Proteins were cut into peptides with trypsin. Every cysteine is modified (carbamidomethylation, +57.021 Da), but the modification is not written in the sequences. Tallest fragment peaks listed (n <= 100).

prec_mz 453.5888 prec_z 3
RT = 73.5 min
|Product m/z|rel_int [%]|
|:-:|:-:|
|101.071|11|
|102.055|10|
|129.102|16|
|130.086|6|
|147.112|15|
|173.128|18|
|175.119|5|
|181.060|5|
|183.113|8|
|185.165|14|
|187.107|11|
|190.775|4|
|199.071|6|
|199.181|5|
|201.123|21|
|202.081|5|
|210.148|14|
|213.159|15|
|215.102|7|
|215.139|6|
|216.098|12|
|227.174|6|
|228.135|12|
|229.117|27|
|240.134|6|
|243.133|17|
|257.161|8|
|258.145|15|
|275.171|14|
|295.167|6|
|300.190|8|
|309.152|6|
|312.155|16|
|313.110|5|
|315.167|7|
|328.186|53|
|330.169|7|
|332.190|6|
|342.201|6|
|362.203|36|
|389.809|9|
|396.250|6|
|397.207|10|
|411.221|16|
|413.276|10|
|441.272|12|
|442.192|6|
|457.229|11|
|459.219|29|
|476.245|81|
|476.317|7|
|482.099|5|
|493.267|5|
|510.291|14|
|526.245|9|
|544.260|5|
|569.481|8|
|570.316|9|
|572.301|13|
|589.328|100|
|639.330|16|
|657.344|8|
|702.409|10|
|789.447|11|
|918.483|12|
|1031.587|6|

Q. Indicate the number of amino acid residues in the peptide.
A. 12 amino acid residues.

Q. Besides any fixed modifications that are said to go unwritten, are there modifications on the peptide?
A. Negative.

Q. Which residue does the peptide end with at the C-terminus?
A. K, lysine.

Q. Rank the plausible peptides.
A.
1) LDVLESLLNSQK, firm

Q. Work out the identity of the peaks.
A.
mz,ion
147.112,y1
275.171,y2
362.203,y3
476.245,y4
589.328,y5
295.167,y5^2+
702.409,y6
789.447,y7
918.483,y8
229.117,b2
328.186,b3
441.272,b4
570.316,b5
657.344,b6
129.102,y1-18
130.086,y1-17
257.161,y2-18
258.145,y2-17
459.219,y4-17
572.301,y5-17
639.330,b6-18
201.123,a2
300.190,a3
413.276,a4
185.165,int VL-28
187.107,int DV-28
199.181,int LL-28
202.081,int NS
213.159,int VL
215.102,int DV
215.139,int LE-28
216.098,int SQ
227.174,int LL
228.135,int LN
243.133,int LE
312.155,int LES-18
315.167,int LNS
330.169,int LES
342.201,int VLE
457.229,int DVLE
101.071,imm(Q)
102.055,imm(E)

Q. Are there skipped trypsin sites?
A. None were missed.

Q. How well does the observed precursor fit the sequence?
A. Calculated m/z: 453.5890; error: -0.5 ppm.

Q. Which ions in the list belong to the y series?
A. y1, y2, y3, y4, y5, y6, y7 and y8.

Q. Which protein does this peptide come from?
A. Dystonin (Dst, Q91ZU6, Mus musculus), residues 4810 to 4821.